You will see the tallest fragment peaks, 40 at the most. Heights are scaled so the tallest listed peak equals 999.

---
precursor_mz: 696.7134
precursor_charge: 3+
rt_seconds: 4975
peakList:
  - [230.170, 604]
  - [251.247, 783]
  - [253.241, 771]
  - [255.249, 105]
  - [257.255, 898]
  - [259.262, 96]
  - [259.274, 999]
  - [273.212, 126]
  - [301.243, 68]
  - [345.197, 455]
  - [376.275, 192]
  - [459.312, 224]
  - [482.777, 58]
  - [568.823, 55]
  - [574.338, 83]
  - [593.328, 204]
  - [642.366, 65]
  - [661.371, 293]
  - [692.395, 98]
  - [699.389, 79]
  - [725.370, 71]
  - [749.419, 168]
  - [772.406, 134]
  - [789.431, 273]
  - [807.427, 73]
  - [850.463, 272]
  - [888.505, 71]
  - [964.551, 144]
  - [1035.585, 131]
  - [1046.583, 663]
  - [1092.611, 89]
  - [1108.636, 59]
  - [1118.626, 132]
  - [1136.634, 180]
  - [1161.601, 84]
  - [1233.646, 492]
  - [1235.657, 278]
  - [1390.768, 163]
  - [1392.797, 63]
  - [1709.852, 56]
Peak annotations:
230.17	whole tag
376.28	y1
459.31	y2-CH4SO
482.78	b4++
568.82	b6++
574.34	y3-CH4SO
661.37	y4-CH4SO
725.37	y4
789.43	y5-CH4SO
964.55	b4
1035.59	b5
1108.64	a6
1118.63	b6-H2O
1136.63	b6
Potential peptides:
1. [TMT6plex]-K[TMT6plex]FDDATVQSDM[Oxidation]K[TMT6plex] (prob. 90%)
Modifications: a TMT 6/10/11-plex tag on the N-terminus, a TMT 6/10/11-plex tag on K1, oxidation on M11 and a TMT 6/10/11-plex tag on K12
Matched intensity: 25%
Neutral mass: 2087.118 Da
Residues whose order the peaks leave open: K1-D4, V7-Q8, S9-M11
Probable co-eluting peptide: [TMT6plex]-DPVTGVGC[Carbamidomethyl]K[TMT6plex]/2 at m/z 695.89, with y3 593.33, b4 642.37, y4 692.40, b5 699.39, y5 749.42, y6 850.46, y8 1046.58

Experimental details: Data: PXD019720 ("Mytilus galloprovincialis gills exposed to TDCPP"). The sample derives from Mytilus galloprovincialis. Cleavage enzyme: trypsin. Instrument: LTQ Orbitrap Elite.